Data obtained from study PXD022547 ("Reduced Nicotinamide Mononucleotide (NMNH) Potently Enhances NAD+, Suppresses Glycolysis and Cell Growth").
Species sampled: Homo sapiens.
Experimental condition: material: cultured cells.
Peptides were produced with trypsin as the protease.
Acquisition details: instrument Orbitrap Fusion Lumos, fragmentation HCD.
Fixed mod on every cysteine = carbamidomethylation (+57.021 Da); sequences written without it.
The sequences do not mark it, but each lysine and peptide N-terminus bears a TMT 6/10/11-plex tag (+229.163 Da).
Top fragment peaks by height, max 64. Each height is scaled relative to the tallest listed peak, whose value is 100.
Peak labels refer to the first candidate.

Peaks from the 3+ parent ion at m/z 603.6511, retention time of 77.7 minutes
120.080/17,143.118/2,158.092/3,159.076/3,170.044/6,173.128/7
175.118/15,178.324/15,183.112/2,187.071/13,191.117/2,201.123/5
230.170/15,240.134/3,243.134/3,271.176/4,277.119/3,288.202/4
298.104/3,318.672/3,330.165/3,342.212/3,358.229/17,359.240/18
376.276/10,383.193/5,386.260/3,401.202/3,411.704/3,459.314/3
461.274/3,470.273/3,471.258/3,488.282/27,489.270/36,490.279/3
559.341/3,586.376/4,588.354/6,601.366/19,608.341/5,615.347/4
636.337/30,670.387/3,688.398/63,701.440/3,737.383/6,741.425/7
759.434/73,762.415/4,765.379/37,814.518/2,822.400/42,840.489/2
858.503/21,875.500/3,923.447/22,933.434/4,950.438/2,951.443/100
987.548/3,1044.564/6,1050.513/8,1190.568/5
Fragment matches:
m/z 175.118: y(1)+
m/z 288.202: y(2)+
m/z 359.240: y(3)+
m/z 488.282: y(4)+
m/z 601.366: y(5)+
m/z 688.398: y(6)+
m/z 759.434: y(7)+
m/z 858.503: y(8)+
m/z 987.548: y(9)+
m/z 1044.564: y(10)+
m/z 358.229: b(1)+
m/z 489.270: b(2)+
m/z 636.337: b(3)+
m/z 765.379: b(4)+
m/z 822.400: b(5)+
m/z 951.443: b(6)+
m/z 1050.513: b(7)+
m/z 158.092: y(1)-NH3+
m/z 271.176: y(2)-NH3+
m/z 342.212: y(3)-NH3+
m/z 470.273: y(4)-H2O+
m/z 670.387: y(6)-H2O+
m/z 741.425: y(7)-H2O+
m/z 840.489: y(8)-H2O+
m/z 471.258: b(2)-H2O+
m/z 933.434: b(6)-H2O+
m/z 1190.568: b(9)-H2O+
m/z 461.274: a(2)+
m/z 608.341: a(3)+
m/z 737.383: a(4)+
m/z 923.447: a(6)+
m/z 159.076: int. AS
m/z 173.128: int. SL-CO
m/z 183.112: int. SL-H2O
m/z 187.071: int. EG
m/z 201.123: int. SL
m/z 243.134: int. LE
m/z 277.119: int. FE
m/z 330.165: int. SLE
m/z 401.202: int. ASLE
m/z 120.080: immonium F
m/z 230.170: tag ion
Best candidate: QMFEGEVASLEALR [0.99]
Modified residues: only the fixed ones; Theoretical neutral mass: 1807.9341 Da; Error: -1.5 ppm; Intensity explained: 88%; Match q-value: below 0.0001; Stretches of unproven order: none